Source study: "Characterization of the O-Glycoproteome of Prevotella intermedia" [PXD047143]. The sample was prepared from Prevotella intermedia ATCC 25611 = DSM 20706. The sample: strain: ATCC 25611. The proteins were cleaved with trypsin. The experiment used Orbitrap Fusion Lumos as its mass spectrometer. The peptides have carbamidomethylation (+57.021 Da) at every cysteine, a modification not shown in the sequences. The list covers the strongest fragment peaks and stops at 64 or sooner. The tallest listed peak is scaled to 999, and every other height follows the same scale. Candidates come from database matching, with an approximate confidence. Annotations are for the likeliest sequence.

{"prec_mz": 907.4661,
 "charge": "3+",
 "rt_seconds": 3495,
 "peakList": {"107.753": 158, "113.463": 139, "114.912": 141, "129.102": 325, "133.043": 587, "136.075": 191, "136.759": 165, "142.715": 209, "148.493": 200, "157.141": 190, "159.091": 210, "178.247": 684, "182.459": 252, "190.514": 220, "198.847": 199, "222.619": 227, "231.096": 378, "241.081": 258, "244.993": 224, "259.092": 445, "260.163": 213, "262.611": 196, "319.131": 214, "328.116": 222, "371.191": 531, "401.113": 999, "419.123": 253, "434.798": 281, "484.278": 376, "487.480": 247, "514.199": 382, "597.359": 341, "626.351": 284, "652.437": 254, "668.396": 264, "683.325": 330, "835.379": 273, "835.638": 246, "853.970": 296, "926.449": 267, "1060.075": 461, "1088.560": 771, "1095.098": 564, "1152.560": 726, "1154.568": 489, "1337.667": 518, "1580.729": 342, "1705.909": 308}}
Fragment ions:
- 1152.560: y(10)+
- 1337.667: y(12)+ +GK
- 1705.909: y(16)+
- 1095.098: y(21)++
- 259.092: b(2)+ +EE
- 419.123: b(3)+ +C
- 129.102: y(1)-H2O+
- 1088.560: y(10)-CH4SO+
- 241.081: b(2)-H2O+
- 401.113: b(3)-H2O+
- 514.199: b(4)-H2O+
- 231.096: a(2)+
- 371.191: internal-LAAD
- 133.043: immonium C(cam)
Rank 1: EECLAADIIIAAIGKPEFVTADM(ox)VK, probability 0.90
Calculated monoisotopic mass: 2719.3812 Da
Share of listed intensity explained: 44%
Backbone bonds with an ion: 6 of 24
Species: Prevotella intermedia
Order not fixed by the main ion series: A5-I9, I10-I13, G14-K15, P16-K25